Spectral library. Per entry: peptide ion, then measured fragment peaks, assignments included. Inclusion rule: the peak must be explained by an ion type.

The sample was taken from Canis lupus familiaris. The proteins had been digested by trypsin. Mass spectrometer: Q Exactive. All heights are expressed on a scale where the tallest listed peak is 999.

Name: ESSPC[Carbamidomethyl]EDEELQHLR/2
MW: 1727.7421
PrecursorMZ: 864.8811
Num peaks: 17
133.043 98 C(cam) immonium
175.119 999 y1
199.071 106 b2-H2O
288.203 319 y2
425.260 398 y3
502.157 269 internal-PC[Carbamidomethyl]ED
553.320 240 y4
664.796 262 y10^2
666.400 148 y5
713.324 714 y11^2
795.441 134 y6
924.482 291 y7
1039.510 153 y8
1168.550 467 y9
1328.566 253 y10
1329.572 325 y10 iso1
1425.615 104 y11
Estimated confidence: 99%

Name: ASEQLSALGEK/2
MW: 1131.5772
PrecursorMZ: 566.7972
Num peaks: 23
101.071 249 Q immonium
102.056 725 E immonium
129.102 222 y1-H2O
130.087 98 y1-NH3
131.082 479 a2
141.066 360 b2-H2O
147.113 318 y1
159.077 421 b2
189.088 380 internal-SE-CO
199.073 108 internal-SE-H2O
217.082 119 internal-SE
240.098 402 internal-EQ-H2O
258.109 255 internal-EQ
258.146 250 y2-H2O
270.109 419 b3-H2O
272.159 83 internal-LSA
333.178 865 y3
414.233 118 y8-H2O^2
446.263 476 y4
517.298 345 y5
604.331 999 y6
717.415 845 y7
828.441 336 y8-NH3
Estimated confidence: 99%